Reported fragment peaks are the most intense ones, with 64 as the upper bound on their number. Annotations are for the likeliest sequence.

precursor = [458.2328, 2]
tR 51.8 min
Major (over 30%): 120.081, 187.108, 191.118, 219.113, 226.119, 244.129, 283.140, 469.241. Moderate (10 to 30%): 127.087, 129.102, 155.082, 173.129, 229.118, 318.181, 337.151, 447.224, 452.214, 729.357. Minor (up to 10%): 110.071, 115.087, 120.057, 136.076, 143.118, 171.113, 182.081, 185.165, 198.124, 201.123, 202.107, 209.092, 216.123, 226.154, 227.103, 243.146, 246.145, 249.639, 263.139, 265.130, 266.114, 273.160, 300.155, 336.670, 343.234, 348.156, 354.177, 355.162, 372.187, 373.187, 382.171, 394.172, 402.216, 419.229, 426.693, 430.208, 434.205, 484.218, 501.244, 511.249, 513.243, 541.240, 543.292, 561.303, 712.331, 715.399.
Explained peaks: y2 +PA 187.11, y3 +G 244.13, y4 +Q 372.19, y5 +P 469.24, b2 +FA 219.11, b3 +V 318.18, b4 +E 447.22, b7 +PQG 729.36, y3-H2O 226.12, y4-H2O 354.18, y4-NH3 355.16, y5-NH3 452.21, b7-NH3 712.33, a2 191.12, a4 419.23, int GP-CO 127.09, int AV-CO 143.12, int GP 155.08, int AV 171.11, int VE-CO 201.12, int EP-H2O 209.09, int EP 227.10, int VE 229.12, int PQG 283.14, int AVE 300.16, immonium F 120.08
Matches: {"FAVEPQGPA": "99%"}
Modifications: none
Chemical formula: C42H62N10O13
Calculated monoisotopic mass: 914.4498 Da
Error: +1.4 ppm
Species: Homo sapiens
Residues the ladder does not order: F1-A2, P8-A9

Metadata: The origin of the sample is Homo sapiens. Sample conditions: extract: HLA-I bound peptides (immunoprecipitation). The peptides were measured without protease digestion. Acquired on Orbitrap Fusion Lumos with HCD.